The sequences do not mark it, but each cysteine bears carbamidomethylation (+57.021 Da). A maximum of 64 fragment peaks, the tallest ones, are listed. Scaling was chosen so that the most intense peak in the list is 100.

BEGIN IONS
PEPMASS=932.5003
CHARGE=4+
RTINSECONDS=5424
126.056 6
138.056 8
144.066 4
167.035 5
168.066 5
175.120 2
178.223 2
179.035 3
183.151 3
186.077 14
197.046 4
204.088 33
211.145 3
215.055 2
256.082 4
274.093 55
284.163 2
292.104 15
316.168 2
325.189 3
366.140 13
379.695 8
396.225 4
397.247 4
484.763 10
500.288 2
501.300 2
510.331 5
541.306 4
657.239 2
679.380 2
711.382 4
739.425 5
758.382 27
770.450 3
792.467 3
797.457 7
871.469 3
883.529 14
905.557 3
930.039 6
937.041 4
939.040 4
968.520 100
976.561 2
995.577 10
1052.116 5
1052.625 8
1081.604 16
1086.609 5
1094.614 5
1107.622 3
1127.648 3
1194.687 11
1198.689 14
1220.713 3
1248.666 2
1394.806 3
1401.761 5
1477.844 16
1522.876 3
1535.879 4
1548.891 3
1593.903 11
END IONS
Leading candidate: IKGTTPTALPFAPVQAPSVILPLPGQSVDR with O-linked sugar of composition HexNAc1Hex1NeuAc1 (+656.228 Da) (unlocalised) [probable, 90%]
Neutral mass: 3725.972 Da
Fragment assignments:
968.520 → y9
274.093 → oxonium NeuAc-H2O
204.088 → oxonium HexNAc
758.382 → y7
1081.604 → y10
1477.844 → y14
292.104 → oxonium NeuAc
186.077 → oxonium HexNAc-H2O
883.529 → b9
1198.689 → b12
366.140 → oxonium HexHexNAc
1194.687 → y11
1593.903 → b16
995.577 → b20 2+
484.763 → y9 2+
379.695 → y7 2+
138.056 → oxonium HexNAc fragment
1052.625 → b21 2+ M+1
797.457 → b16 2+
168.066 → oxonium HexNAc-2H2O
1094.614 → y21 2+
1052.116 → b21 2+
510.331 → int(PSVIL)
739.425 → y14 2+
144.066 → oxonium HexNAc fragment
939.040 → b19 2+
1535.879 → Y0 2+
937.041 → y18 2+
396.225 → int(APVQ)
397.247 → int(PSVI)
541.306 → y10 2+
1522.876 → b15
1394.806 → b14
325.189 → int(PVQ)
211.145 → int(LP)
1127.648 → b11
183.151 → int(LP-CO)
871.469 → y8
1548.891 → y15
770.450 → b8
657.239 → oxonium HexHexNAcNeuAc
316.168 → int(PFA)
501.300 → b5
284.163 → int(PSV)
175.120 → y1

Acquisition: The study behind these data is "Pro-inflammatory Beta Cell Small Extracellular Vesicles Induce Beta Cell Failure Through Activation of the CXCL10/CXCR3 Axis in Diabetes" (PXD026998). Origin (species): Mus musculus. Conditions of this sample: strain: MIN6; material: small extracellular vesicles from beta cells; treatment: pro-inflammatory cytokines. Protein digestion was performed with trypsin. The spectra come from Orbitrap Fusion Lumos, and fragmentation was by HCD.